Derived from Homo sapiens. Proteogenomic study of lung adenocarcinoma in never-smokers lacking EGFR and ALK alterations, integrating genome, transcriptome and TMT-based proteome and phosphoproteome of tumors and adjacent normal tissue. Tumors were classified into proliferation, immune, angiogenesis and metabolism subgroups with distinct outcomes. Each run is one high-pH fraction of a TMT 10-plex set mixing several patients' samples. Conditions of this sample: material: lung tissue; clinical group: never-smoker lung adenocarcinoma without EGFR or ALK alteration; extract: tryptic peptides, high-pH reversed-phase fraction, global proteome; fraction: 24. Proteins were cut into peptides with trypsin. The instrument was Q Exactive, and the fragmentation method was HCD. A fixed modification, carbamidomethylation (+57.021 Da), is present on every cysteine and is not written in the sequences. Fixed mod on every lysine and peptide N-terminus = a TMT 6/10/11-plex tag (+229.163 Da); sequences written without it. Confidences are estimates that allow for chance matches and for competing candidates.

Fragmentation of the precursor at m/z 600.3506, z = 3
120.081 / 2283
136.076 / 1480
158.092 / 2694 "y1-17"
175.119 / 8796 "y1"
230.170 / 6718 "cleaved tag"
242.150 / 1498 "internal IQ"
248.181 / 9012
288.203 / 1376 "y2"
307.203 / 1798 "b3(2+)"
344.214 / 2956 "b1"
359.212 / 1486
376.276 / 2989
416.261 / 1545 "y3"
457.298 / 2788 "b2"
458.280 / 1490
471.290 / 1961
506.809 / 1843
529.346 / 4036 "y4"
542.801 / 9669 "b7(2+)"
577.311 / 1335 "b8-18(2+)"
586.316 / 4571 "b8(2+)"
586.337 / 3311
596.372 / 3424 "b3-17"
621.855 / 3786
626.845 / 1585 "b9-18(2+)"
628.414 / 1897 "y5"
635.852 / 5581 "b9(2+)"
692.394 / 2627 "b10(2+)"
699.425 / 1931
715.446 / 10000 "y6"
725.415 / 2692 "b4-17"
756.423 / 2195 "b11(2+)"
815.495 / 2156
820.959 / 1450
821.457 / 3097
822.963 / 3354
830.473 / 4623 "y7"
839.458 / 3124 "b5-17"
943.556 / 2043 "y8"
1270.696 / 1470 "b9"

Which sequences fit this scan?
{"NLRENLDSVIQIR": "secure, 99%"}

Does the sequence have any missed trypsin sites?
The peptide has 1, after R3.

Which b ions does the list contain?
b1, b2, b3, b7, b8, b9, b10 and b11.

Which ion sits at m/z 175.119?
m/z: 175.119 | Ion: y1 | Description: the last residue (R), charge 1+

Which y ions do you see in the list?
y1, y2, y3, y4, y5, y6, y7 and y8.